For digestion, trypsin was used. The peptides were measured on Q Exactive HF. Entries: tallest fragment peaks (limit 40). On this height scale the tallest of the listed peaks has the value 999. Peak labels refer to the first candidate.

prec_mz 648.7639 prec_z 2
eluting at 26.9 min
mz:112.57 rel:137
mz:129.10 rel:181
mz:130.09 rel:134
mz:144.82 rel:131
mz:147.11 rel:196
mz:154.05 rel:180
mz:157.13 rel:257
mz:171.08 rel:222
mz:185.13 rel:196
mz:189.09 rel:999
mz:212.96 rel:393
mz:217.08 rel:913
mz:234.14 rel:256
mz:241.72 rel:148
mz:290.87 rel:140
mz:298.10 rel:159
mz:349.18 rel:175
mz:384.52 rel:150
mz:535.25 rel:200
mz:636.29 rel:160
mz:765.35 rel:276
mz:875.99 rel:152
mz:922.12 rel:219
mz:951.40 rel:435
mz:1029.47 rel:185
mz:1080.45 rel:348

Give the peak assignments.
147.11 y1+ +K, 234.14 y2+ +S, 349.18 y3+ +D, 535.25 y4+ +W, 636.29 y5+ +T, 765.35 y6+ +E, 951.40 y8+ +GE, 1080.45 y9+ +E, 217.08 b2+ +SE, 129.10 y1-H2O+, 130.09 y1-NH3+, 189.09 a2+

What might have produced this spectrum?
  SEEGEETWDSK, confident

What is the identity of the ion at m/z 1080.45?
The ion y9+ accounts for m/z 1080.45: the last 9 residues (EGEETWDSK), charge 1+.